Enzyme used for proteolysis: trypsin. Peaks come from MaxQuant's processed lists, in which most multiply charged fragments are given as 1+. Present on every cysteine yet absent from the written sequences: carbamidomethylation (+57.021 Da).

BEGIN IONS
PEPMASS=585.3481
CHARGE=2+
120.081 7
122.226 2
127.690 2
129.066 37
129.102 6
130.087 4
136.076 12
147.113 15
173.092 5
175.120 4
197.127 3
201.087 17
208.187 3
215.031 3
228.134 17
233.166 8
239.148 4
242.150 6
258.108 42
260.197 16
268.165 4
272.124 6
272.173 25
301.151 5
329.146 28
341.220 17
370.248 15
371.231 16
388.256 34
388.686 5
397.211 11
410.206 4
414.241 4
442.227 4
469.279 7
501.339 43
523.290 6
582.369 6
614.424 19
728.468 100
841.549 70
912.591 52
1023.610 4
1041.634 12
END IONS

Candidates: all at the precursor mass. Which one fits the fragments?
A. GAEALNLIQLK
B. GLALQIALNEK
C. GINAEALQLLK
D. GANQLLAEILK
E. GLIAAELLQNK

Answer: A
Matching the b and y ions to the spectrum gives 13 for A, 2 for B, 4 for C, 4 for D and 1 for E.

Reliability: 99%
Fragment assignments:
  147.113 y1
  260.197 y2
  388.256 y3
  501.339 y4
  614.424 y5
  728.468 y6
  841.549 y7
  912.591 y8
  1041.634 y9
  129.066 b2
  258.108 b3
  329.146 b4
  442.227 b5
  129.102 y1-H2O
  130.087 y1-NH3
  370.248 y3-H2O
  371.231 y3-NH3
  1023.610 y9-H2O
  301.151 a4
  173.092 internal AE-CO
  201.087 internal AE
  228.134 internal LN
  242.150 internal IQ
  272.124 internal AEA
  341.220 internal LNL
  469.279 internal NLIQ